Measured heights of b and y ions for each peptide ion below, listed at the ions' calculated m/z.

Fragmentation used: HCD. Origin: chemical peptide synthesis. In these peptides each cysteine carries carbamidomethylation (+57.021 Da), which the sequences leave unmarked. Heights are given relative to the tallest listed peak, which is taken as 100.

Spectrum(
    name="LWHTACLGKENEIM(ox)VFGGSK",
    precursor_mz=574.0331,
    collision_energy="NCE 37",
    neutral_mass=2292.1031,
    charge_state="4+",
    ions=[(147.113, 26.0, "y1"), (219.118, 12.0, "b3++"), (234.145, 31.0, "y2"), (248.132, 1.0, "y5++"), (291.166, 26.0, "y3"), (300.171, 11.0, "b2"), (305.161, 2.0, "b5++"), (348.188, 87.0, "y4"), (371.184, 9.0, "y7++"), (385.176, 4.0, "b6++"), (427.726, 4.0, "y8++"), (437.230, 35.0, "b3"), (471.234, 2.0, "y13+++"), (480.563, 3.0, "b12+++"), (492.247, 2.0, "y9++"), (495.256, 100.0, "y5"), (508.929, 1.0, "y14+++"), (518.257, 3.0, "b13+++"), (534.276, 3.0, "b9++"), (538.277, 12.0, "b4"), (549.268, 2.0, "y10++"), (567.269, 2.0, "b14+++"), (594.325, 71.0, "y6"), (598.798, 5.0, "b10++"), (609.314, 12.0, "b5"), (655.819, 12.0, "b11++"), (677.837, 1.0, "y12++"), (706.348, 10.0, "y13++"), (716.340, 1.0, "b19+++"), (720.340, 28.0, "b12++"), (741.360, 48.0, "y7"), (762.890, 4.0, "y14++"), (769.345, 22.0, "b6"), (776.882, 5.0, "b13++"), (850.400, 1.0, "b14++"), (854.444, 4.0, "y8"), (882.429, 12.0, "b7"), (939.451, 13.0, "b8"), (1067.546, 2.0, "b9"), (1196.588, 2.0, "b10")]
)

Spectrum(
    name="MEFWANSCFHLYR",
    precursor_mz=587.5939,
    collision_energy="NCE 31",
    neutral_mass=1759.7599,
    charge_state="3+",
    ions=[(175.119, 17.0, "y1"), (261.090, 100.0, "b2"), (294.666, 1.0, "y4++"), (338.182, 28.0, "y2"), (368.200, 1.0, "y5++"), (408.159, 21.0, "b3"), (448.216, 7.0, "y6++"), (451.266, 28.0, "y3"), (491.732, 21.0, "y7++"), (548.753, 32.0, "y8++"), (584.272, 76.0, "y9++"), (588.325, 37.0, "y4"), (594.238, 3.0, "b4"), (665.275, 1.0, "b5"), (677.311, 43.0, "y10++"), (735.394, 25.0, "y5"), (750.846, 24.0, "y11++"), (815.367, 4.0, "y12++"), (895.424, 22.0, "y6"), (982.456, 35.0, "y7"), (1096.499, 36.0, "y8"), (1167.536, 49.0, "y9"), (1353.616, 3.0, "y10")]
)

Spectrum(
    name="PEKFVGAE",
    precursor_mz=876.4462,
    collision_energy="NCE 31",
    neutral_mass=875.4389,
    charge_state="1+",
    ions=[(148.060, 4.0, "y1"), (227.103, 35.0, "b2"), (276.119, 7.0, "y3"), (355.198, 59.0, "b3"), (502.266, 100.0, "b4"), (522.256, 11.0, "y5"), (601.334, 55.0, "b5"), (650.351, 24.0, "y6"), (658.356, 15.0, "b6"), (729.393, 31.0, "b7")]
)

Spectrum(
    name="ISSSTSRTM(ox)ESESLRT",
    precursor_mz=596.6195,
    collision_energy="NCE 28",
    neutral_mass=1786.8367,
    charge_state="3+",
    ions=[(201.123, 21.0, "b2"), (476.283, 3.0, "y4"), (605.325, 2.0, "y5"), (613.296, 1.0, "y10++"), (656.812, 8.0, "y11++"), (692.357, 3.0, "y6"), (707.336, 13.0, "y12++"), (750.852, 19.0, "y13++"), (794.368, 100.0, "y14++"), (821.400, 1.0, "y7"), (837.884, 97.0, "y15++")]
)

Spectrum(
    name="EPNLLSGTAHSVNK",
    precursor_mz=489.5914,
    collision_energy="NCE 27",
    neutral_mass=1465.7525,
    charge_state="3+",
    ions=[(147.113, 5.0, "y1"), (261.156, 4.0, "y2"), (292.661, 3.0, "y5++"), (328.180, 3.0, "y6++"), (360.224, 2.0, "y3"), (378.704, 5.0, "y7++"), (407.214, 22.0, "y8++"), (447.256, 8.0, "y4"), (450.730, 100.0, "y9++"), (507.272, 80.0, "y10++"), (563.814, 9.0, "y11++"), (584.315, 7.0, "y5"), (603.809, 1.0, "b12++"), (620.836, 8.0, "y12++"), (655.352, 6.0, "y6"), (756.400, 2.0, "y7"), (813.421, 10.0, "y8"), (900.453, 13.0, "y9"), (1013.537, 3.0, "y10")]
)

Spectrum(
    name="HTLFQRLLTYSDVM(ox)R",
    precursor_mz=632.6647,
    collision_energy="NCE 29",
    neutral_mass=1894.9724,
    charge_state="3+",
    ions=[(175.119, 22.2, "y1"), (239.114, 72.2, "b2"), (421.223, 22.2, "y3"), (448.759, 5.6, "b7++"), (505.301, 11.1, "b8++"), (536.250, 5.6, "y4"), (555.825, 5.6, "b9++"), (623.282, 11.1, "y5"), (627.325, 100.0, "b5"), (738.386, 22.2, "b12++"), (772.898, 22.2, "y12++"), (829.440, 72.2, "y13++"), (879.964, 72.2, "y14++"), (887.393, 11.1, "y7")]
)